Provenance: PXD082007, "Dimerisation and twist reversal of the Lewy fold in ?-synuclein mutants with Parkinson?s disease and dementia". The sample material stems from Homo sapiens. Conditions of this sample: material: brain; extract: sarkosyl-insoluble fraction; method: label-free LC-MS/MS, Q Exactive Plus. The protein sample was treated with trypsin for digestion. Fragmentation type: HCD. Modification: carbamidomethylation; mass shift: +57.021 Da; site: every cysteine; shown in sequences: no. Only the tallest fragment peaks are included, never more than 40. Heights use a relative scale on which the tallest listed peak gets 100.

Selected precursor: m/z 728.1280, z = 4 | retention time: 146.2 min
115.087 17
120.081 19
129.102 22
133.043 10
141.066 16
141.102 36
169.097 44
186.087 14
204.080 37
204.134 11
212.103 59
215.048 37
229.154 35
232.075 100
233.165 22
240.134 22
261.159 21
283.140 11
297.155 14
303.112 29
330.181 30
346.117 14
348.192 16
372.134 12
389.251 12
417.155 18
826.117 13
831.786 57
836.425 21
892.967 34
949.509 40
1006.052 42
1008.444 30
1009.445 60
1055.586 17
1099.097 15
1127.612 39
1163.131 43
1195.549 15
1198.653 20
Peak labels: 120.08 imm F; 129.10 y1-H2O+; 133.04 imm C(cam); 141.10 int PA-CO; 169.10 int PA; 186.09 int AN; 204.08 a2+; 204.13 y2+; 212.10 int NP; 232.08 b2+; 240.13 int PAA; 283.14 int ANP; 297.16 int PAAG; 303.11 b3+; 346.12 int CAN; 389.25 y4+; 417.16 b4+; 831.79 y23+++; 836.43 y14++; 892.97 y15++; 949.51 b18++; 1006.05 y17++; 1055.59 y18++; 1099.10 y19++; 1127.61 y20++; 1163.13 y21++; 1198.65 y22++
Possible sequences:
1. ACANPAAGSVILLENLRFHVEEEGKGK 0.99
PTMs: only the fixed ones
Mass error: -1.2 ppm
Bonds covered: 14 of 26
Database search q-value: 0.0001
Organism: Homo sapiens
Neutral mass: 2908.483 Da
Residues the ladder does not order: A1-C2, E14-F18, H19-E23, G24-K25, G26-K27